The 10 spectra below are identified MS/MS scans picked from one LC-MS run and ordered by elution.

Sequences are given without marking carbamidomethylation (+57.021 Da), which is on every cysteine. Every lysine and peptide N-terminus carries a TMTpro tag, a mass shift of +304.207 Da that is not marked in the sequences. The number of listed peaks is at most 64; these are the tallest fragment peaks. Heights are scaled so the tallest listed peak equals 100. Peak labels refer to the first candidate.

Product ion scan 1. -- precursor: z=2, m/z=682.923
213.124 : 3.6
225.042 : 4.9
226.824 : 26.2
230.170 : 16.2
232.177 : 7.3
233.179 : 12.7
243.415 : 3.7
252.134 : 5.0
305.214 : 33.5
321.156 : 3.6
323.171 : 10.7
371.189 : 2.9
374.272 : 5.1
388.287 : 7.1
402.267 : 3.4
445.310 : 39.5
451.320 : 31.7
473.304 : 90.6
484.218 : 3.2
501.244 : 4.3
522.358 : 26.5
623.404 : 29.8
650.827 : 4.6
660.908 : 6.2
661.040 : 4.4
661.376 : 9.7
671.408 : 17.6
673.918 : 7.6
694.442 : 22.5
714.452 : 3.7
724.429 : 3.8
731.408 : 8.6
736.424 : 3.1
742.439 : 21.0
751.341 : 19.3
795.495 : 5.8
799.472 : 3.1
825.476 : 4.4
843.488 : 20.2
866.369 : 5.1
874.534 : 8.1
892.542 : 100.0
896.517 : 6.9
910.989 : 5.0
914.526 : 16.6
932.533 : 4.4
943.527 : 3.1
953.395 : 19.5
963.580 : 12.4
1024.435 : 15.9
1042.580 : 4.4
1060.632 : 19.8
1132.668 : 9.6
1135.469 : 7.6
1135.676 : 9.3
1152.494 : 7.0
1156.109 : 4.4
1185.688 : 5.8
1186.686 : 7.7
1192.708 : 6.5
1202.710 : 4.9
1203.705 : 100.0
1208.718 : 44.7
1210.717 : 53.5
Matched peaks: {"305.214": "tag ion", "374.272": "a1", "402.267": "b1", "445.310": "a2", "451.320": "y1", "473.304": "b2", "522.358": "y2", "623.404": "y3", "671.408": "b4", "673.918": "precursor-H2O++", "694.442": "y4", "714.452": "a5", "724.429": "b5-H2O", "742.439": "b5", "795.495": "y5", "825.476": "b6-H2O", "843.488": "b6", "874.534": "y6-H2O", "892.542": "y6", "896.517": "b7-H2O", "914.526": "b7", "963.580": "y7"}
Top hit: PAPTATAK (0.90) or APAAVEAK (0.05)

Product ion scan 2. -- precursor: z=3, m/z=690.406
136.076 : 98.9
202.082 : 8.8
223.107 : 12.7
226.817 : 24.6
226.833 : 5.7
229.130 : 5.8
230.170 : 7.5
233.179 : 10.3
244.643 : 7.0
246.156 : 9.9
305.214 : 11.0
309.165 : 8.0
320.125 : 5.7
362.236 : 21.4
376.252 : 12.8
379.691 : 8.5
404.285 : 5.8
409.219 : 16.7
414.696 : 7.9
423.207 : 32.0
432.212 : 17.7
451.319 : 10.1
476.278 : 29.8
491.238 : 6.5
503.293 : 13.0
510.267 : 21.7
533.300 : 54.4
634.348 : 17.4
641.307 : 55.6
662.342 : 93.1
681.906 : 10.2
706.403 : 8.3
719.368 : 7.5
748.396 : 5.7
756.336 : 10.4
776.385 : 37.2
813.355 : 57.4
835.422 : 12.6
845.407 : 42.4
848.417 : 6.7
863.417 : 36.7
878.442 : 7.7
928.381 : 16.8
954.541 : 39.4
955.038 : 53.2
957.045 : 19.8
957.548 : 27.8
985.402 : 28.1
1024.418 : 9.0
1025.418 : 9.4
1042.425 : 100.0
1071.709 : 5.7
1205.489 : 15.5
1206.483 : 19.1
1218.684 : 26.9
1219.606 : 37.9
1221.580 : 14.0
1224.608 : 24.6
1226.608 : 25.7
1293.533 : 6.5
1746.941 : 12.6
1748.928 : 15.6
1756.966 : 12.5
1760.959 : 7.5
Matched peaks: {"136.076": "Y immonium", "305.214": "tag ion", "376.252": "b1", "451.319": "y1", "706.403": "b4", "1071.709": "y4"}
Top hit: ATQTYESTKK (0.90)
Looks chimeric with: VEESEAGSLR, charge 2, m/z 690.87; its peaks: y5 503.293, y7 719.368, y8 848.417, b5 878.442

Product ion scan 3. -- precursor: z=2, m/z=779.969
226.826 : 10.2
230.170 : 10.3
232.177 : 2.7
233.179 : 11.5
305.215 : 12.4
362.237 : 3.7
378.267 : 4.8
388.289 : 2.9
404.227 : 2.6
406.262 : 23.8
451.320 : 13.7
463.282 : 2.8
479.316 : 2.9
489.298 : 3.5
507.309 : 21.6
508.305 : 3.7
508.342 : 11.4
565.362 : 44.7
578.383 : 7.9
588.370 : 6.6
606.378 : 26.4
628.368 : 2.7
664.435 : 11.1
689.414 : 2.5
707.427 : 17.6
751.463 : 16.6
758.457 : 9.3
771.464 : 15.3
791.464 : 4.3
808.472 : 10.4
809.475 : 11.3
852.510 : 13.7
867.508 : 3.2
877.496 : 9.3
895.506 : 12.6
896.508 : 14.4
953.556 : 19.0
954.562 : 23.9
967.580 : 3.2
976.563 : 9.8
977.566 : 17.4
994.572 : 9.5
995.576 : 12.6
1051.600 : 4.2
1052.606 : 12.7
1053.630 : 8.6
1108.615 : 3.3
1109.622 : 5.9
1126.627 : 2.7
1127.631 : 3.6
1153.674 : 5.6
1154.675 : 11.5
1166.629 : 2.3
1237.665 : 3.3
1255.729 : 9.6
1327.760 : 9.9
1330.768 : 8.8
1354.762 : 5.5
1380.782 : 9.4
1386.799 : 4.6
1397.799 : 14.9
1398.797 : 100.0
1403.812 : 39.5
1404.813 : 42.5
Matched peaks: {"305.215": "tag ion", "378.267": "a1", "406.262": "b1", "451.320": "y1", "479.316": "a2", "489.298": "b2-H2O", "507.309": "b2", "508.342": "y2", "565.362": "y3", "578.383": "a3", "588.370": "b3-H2O", "606.378": "b3", "664.435": "y4", "689.414": "b4-H2O", "707.427": "b4", "751.463": "y5", "808.472": "b5", "852.510": "y6", "867.508": "a6", "877.496": "b6-H2O", "895.506": "b6", "896.508": "b6 13C", "953.556": "y7", "976.563": "b7-H2O", "994.572": "b7", "1051.600": "b8", "1108.615": "b9", "1153.674": "y9"}
Top hit: TTVTTSVGGK (0.99)

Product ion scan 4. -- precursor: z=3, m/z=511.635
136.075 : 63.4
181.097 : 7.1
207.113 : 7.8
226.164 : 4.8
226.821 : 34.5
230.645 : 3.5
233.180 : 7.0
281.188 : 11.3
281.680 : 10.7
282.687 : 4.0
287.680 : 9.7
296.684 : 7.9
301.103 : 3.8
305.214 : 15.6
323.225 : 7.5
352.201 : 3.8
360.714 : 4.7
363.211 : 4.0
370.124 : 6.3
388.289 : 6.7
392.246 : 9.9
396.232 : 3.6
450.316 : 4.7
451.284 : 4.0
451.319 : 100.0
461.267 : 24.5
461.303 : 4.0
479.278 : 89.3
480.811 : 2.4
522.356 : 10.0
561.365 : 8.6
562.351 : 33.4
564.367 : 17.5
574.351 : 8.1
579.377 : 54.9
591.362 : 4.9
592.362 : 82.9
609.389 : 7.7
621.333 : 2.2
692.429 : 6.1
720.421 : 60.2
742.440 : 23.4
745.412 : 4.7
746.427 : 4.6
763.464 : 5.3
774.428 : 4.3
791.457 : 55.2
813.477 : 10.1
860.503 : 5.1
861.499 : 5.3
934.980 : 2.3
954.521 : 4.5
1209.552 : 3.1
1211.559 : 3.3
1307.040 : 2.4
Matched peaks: {"136.075": "Y immonium", "226.164": "y1++", "281.680": "y2-NH3++", "305.214": "tag ion", "363.211": "y3-NH3++", "392.246": "b1", "451.284": "a2", "451.319": "y1", "461.267": "b2-H2O", "479.278": "b2", "561.365": "y2-H2O", "562.351": "y2-NH3", "564.367": "a3", "574.351": "b3-H2O", "579.377": "y2", "592.362": "b3", "692.429": "a4", "720.421": "b4", "742.440": "y3", "763.464": "a5", "774.428": "b5-NH3", "791.457": "b5", "813.477": "y4", "954.521": "b6"}
Top hit: SSLQAYQK (0.99)

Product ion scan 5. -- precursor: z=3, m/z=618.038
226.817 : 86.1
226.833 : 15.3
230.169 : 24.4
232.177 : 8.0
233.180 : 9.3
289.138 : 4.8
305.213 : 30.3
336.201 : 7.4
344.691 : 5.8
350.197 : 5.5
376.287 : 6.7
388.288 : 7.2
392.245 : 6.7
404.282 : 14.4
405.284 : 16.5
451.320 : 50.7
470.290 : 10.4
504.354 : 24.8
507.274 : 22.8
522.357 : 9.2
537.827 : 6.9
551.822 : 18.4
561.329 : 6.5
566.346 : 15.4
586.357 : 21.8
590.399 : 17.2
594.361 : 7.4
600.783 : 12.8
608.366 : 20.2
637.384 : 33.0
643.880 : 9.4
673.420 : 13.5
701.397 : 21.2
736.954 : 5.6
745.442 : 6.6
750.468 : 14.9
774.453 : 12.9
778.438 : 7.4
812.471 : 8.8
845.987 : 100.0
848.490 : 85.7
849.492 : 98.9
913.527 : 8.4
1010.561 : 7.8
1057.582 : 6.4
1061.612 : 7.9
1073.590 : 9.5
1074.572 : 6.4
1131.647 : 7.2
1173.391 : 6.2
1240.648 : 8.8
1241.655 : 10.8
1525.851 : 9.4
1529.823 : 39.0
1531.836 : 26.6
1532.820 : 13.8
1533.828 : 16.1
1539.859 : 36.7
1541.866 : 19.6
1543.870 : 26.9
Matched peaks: {"305.213": "tag ion", "392.245": "b1", "451.320": "y1", "470.290": "b3++", "507.274": "b2", "551.822": "b4++", "566.346": "y2", "608.366": "b5++", "637.384": "y3", "643.880": "b6++", "673.420": "y6++", "701.397": "b7++", "750.468": "y4", "913.527": "y5"}
Top hit: SDKYLADK (0.99)

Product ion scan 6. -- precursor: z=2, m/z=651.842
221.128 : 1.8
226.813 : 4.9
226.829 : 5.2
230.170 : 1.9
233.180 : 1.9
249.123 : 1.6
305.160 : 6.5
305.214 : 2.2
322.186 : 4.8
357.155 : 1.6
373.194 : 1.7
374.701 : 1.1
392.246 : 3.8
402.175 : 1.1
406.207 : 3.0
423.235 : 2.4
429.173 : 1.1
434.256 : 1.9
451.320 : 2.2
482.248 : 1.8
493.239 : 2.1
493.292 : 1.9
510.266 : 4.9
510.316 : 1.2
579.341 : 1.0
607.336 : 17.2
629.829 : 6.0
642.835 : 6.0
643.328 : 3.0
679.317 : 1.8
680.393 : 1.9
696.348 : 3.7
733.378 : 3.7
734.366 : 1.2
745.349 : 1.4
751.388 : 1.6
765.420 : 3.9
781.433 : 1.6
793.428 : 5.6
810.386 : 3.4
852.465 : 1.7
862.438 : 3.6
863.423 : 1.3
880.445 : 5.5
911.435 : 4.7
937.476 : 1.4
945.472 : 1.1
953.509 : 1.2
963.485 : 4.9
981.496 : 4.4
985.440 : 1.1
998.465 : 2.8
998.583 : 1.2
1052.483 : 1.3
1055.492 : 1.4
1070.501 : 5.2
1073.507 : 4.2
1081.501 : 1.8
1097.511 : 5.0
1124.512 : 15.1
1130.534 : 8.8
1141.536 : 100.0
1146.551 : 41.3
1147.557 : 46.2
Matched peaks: {"305.160": "y2-NH3", "305.214": "tag ion", "322.186": "y2", "392.246": "b1", "402.175": "internal TNW", "406.207": "y3-NH3", "423.235": "y3", "493.239": "y4-NH3", "493.292": "b2", "510.266": "y4", "579.341": "a3", "607.336": "b3", "642.835": "precursor-H2O++", "643.328": "precursor-NH3++", "679.317": "y5-NH3", "696.348": "y5", "810.386": "y6", "862.438": "b5-H2O", "863.423": "b5-NH3", "880.445": "b5", "911.435": "y7", "963.485": "b6-H2O", "981.496": "b6"}
Top hit: STNWSTFR (0.99)

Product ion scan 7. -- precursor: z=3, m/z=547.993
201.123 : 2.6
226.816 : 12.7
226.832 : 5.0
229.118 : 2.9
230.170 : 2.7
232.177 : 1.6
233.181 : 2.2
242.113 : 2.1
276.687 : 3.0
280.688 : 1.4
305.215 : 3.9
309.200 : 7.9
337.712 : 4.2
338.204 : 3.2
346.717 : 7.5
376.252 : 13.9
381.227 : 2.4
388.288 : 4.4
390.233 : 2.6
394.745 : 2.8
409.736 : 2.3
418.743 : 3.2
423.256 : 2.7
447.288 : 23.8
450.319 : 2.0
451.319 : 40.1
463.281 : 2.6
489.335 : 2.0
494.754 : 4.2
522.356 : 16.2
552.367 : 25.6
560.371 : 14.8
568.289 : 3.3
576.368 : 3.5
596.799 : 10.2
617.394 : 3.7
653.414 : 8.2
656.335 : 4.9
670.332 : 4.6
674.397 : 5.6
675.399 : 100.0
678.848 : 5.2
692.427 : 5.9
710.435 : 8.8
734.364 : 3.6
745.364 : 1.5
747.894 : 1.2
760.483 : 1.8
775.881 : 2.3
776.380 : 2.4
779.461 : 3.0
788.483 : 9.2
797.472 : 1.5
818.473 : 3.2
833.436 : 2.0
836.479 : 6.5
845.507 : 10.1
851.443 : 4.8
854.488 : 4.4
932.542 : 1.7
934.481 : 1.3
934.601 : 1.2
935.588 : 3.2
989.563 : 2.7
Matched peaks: {"201.123": "internal LD-CO", "229.118": "internal LD", "276.687": "y2++", "305.215": "tag ion", "346.717": "y4-H2O++", "376.252": "b1", "390.233": "y5-H2O++", "418.743": "y6-H2O++", "447.288": "b2", "451.319": "y1", "552.367": "y2", "560.371": "b3", "653.414": "y3", "675.399": "b4", "692.427": "y4-H2O", "710.435": "y4", "760.483": "a5", "779.461": "y5-H2O", "788.483": "b5", "797.472": "y5", "836.479": "y6-H2O", "845.507": "b6", "854.488": "y6", "932.542": "b7", "989.563": "b8"}
Top hit: AALDLGSGTTK (0.99)

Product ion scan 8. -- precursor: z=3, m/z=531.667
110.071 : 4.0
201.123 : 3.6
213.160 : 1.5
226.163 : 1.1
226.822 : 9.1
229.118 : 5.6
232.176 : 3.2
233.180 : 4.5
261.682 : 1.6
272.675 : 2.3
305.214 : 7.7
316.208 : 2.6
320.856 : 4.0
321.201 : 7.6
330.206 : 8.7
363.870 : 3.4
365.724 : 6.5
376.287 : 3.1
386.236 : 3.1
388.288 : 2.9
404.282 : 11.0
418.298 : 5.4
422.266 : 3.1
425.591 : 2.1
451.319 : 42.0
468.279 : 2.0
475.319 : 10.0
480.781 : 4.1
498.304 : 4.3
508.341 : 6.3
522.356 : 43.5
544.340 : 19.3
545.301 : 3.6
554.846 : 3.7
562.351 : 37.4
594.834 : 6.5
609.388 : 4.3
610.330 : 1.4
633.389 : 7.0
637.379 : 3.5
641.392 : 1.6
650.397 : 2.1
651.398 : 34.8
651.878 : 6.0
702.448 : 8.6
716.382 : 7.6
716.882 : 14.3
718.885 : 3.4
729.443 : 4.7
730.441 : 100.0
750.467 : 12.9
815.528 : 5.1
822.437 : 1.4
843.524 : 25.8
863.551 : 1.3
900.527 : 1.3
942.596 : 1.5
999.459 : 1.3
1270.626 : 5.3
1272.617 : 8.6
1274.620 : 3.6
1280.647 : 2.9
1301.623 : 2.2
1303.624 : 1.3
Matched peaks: {"201.123": "internal VE-CO", "213.160": "internal IV", "226.163": "y1++", "229.118": "internal VE", "261.682": "y2++", "305.214": "tag ion", "376.287": "a1", "404.282": "b1", "451.319": "y1", "475.319": "b2", "522.356": "y2", "544.340": "b3-H2O", "562.351": "b3", "633.389": "y3-H2O", "641.392": "b4-H2O", "651.398": "y3", "702.448": "a5", "730.441": "b5", "750.467": "y4", "815.528": "a6", "843.524": "b6", "863.551": "y5", "942.596": "b7"}
Top hit: VASPAIVEAK (0.90) or VLPQTEVAK (0.05)

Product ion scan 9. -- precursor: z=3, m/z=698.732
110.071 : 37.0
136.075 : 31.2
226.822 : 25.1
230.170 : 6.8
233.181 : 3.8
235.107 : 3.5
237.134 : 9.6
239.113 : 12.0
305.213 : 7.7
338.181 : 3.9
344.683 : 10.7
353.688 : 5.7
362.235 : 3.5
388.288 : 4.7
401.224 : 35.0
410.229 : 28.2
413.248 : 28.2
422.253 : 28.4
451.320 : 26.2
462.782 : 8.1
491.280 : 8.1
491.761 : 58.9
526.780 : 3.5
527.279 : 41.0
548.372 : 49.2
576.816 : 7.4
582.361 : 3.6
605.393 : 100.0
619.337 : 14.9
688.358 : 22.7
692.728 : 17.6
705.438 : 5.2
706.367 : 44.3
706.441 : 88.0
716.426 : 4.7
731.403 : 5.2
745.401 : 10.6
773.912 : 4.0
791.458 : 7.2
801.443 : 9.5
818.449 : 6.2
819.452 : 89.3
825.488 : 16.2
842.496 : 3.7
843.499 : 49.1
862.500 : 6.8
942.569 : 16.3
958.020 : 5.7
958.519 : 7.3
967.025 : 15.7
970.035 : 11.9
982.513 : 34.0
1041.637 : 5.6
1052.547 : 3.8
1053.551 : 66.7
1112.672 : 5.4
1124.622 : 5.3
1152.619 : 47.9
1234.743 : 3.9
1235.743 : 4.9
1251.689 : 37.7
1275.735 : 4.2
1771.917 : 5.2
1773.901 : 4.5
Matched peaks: {"110.071": "H immonium", "136.075": "Y immonium", "235.107": "internal YA", "237.134": "internal VH", "239.113": "internal HT", "305.213": "tag ion", "338.181": "internal VHT", "362.235": "b1", "413.248": "y5-H2O++", "422.253": "y5++", "451.320": "y1", "462.782": "y6-H2O++", "491.280": "b2", "548.372": "y2", "605.393": "y3", "619.337": "b4", "688.358": "b5-H2O", "692.728": "precursor-H2O+++", "706.367": "b5", "706.441": "y4", "745.401": "b12++", "773.912": "b13++", "791.458": "a6", "801.443": "b6-H2O", "819.452": "b6", "825.488": "y5-H2O", "843.499": "y5", "942.569": "y6", "982.513": "b7", "1041.637": "y7", "1053.551": "b8", "1112.672": "y8", "1124.622": "a9", "1152.619": "b9", "1251.689": "b10", "1275.735": "y9"}
Top hit: GEGASLYAVVHTGPK (0.99)

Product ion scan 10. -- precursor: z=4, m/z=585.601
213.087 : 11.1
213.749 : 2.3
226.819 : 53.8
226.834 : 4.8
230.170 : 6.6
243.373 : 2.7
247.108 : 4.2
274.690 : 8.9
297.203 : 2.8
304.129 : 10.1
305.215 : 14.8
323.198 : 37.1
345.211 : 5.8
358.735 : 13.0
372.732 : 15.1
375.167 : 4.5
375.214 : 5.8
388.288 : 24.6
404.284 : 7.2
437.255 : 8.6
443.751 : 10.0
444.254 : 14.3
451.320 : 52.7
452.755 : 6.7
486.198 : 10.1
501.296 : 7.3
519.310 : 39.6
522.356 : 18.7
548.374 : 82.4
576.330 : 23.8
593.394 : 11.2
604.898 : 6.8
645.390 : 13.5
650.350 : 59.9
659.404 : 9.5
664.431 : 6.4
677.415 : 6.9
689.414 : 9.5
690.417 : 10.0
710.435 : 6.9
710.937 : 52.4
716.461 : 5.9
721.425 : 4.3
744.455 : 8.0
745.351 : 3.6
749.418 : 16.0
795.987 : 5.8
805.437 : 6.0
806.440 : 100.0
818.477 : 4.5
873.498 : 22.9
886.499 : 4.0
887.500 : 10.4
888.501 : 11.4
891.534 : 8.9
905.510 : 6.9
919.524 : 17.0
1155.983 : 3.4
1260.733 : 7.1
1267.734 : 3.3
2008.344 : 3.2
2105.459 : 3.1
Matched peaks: {"213.087": "internal PD", "274.690": "y2++", "305.215": "tag ion", "404.284": "b1", "451.320": "y1", "501.296": "b2-H2O", "519.310": "b2", "548.374": "y2", "604.898": "y5++", "645.390": "internal PDK", "650.350": "b3", "659.404": "y3-H2O", "677.415": "y3", "710.937": "y7++", "721.425": "a4", "744.455": "internal PDKV", "749.418": "b4", "795.987": "y9++", "806.440": "b5", "873.498": "internal PDKVE", "887.500": "b11-H2O++", "891.534": "a6", "919.524": "b6"}
Top hit: VDMVGLPDKVEPK (0.99)
Looks chimeric with: AAELQSLAAAAK, charge 3, m/z 584.69; its peaks: y2 522.356, b3 576.330, y3 593.394, y4 664.431, b4 689.414

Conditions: Sample source (organism): Bdellovibrio bacteriovorus HD100. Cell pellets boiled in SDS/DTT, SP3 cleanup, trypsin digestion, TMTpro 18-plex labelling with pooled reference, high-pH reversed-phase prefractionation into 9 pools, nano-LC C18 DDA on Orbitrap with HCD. enzyme=trypsin. The data come from Orbitrap Fusion Lumos.